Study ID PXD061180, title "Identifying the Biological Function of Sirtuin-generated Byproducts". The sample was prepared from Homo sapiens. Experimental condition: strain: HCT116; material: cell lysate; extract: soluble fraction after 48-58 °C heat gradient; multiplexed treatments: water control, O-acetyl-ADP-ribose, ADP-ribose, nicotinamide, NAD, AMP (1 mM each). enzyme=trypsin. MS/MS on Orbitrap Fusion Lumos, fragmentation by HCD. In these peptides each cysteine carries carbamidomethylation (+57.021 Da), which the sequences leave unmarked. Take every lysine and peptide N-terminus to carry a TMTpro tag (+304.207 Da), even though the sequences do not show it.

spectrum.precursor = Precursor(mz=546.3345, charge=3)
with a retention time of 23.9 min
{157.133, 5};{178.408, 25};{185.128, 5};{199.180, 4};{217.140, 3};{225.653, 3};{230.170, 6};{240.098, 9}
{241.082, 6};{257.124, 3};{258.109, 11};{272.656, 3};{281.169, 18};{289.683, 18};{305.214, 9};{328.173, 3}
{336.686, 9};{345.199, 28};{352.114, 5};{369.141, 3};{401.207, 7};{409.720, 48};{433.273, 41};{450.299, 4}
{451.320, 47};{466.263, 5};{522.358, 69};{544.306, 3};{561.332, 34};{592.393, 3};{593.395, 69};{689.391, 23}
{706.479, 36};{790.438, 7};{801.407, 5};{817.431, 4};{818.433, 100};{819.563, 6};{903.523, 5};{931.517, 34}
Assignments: y1 +K (451.32); y2 +A (522.36); y3 +A (593.40); y4 +L (706.48); y5 +I (819.56); b1 +Q (433.27); b2 +Q (561.33); b3 +Q (689.39); b4 +E (818.43); b5 +I (931.52); b2-NH3 (544.31); b4-NH3 (801.41); a4 (790.44); a5 (903.52); internal LA-CO (157.13); internal LA (185.13); internal QE-H2O (240.10); internal QQ (257.12); internal QE (258.11); intact tag (305.21)
Likeliest peptide: QQQEILAAK
Conf.: confident
Modifications: only the fixed ones; Elemental formula: C60[13C]14H127N15[15N]4O21; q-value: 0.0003; Neutral mass: 1635.982 Da